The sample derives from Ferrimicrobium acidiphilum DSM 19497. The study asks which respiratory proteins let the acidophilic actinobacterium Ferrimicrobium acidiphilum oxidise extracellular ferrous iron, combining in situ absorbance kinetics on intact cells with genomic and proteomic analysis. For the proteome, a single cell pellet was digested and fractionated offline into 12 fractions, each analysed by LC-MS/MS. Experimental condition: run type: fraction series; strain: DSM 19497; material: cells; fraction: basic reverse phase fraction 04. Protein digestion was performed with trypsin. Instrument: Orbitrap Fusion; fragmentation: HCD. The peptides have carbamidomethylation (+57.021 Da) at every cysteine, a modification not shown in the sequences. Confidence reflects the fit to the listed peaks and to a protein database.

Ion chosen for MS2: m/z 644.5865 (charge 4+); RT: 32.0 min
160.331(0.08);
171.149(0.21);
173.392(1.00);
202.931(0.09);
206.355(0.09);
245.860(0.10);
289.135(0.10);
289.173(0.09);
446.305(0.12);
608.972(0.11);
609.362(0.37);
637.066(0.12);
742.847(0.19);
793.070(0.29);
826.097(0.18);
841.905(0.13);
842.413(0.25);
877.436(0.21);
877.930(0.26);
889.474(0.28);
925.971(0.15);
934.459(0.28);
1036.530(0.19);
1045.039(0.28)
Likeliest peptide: VVCKPGSITPHTEFEANVYVLSK
Est. probability: 0.90
Elemental formula: C116H183N29O35S; Monoisotopic mass: 2574.3152 Da; Precursor mass error: +0.7 ppm; Matched intensity: 46%; Bond coverage: 6 of 22; Observed mass: 2574.317 Da; Termini: one end was not made by the enzyme
Ion assignments:
160.331(0.08) "?";
171.149(0.21) "a2+";
173.392(1.00) "?";
202.931(0.09) "?";
206.355(0.09) "?";
245.860(0.10) "?";
289.135(0.10) "CK internal";
289.173(0.09) "?";
446.305(0.12) "?";
608.972(0.11) "?";
609.362(0.37) "y5+";
637.066(0.12) "?";
742.847(0.19) "?";
793.070(0.29) "y21+++";
826.097(0.18) "y22+++";
841.905(0.13) "?";
842.413(0.25) "?";
877.436(0.21) "b16++";
877.930(0.26) "b16++ 13C";
889.474(0.28) "?";
925.971(0.15) "?";
934.459(0.28) "b17++";
1036.530(0.19) "y19-NH3++";
1045.039(0.28) "y19++"